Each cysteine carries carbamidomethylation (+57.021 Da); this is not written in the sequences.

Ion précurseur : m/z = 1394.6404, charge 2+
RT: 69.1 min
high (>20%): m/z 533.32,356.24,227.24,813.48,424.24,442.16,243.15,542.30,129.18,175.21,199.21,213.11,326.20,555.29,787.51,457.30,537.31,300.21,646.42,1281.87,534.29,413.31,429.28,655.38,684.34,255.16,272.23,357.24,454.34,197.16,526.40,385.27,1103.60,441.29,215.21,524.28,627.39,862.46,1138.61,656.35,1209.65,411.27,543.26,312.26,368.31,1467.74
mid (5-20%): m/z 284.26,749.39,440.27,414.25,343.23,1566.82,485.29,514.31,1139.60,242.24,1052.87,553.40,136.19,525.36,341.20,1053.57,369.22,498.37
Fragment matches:
mz,ion
175.21,y1 +R
272.23,y2 +P
343.23,y3 +A
457.30,y4 +N
813.48,y7 +LNE
787.51,y13 2+
1281.87,y22 2+
227.24,b2 +[Gln->pyro-Glu]-QD
341.20,b3 +N
442.16,b4 +T
555.29,b5 +I
684.34,b6 +E
255.16,y2-NH3
326.20,y3-NH3
440.27,y4-NH3
424.24,b4-H2O
537.31,b5-H2O
199.21,a2
Top candidate: [Gln->pyro-Glu]-QDNTIEMASLESCIREDLNENAPR [strong, 90%]
PTMs: cyclisation to pyroglutamate on the N-terminus
Monoisotopic mass: 2787.2440 Da
Precursor mass error: +8.0 ppm
Share of listed intensity explained: 36%
Backbone bonds with an ion: 11 of 23
Source protein: Glutamine--tRNA ligase (glnS, Q8X9H8)
Location: 319-342
Precursor neutral mass: 2787.266 Da
Stretches of unproven order: Q1-D2, M7-E11, S12-D17, L18-E20

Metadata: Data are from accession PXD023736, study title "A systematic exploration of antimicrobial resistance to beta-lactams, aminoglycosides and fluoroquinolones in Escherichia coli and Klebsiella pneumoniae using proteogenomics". The specimen is from Escherichia coli. Sample conditions: material: cell pellet; medium: Mueller-Hinton II broth; time: overnight culture. Peptides were produced with trypsin as the protease. Instrument: Orbitrap Fusion Lumos (fragmentation by HCD). Fragments were measured at unit resolution, so match them within 0.5 m/z.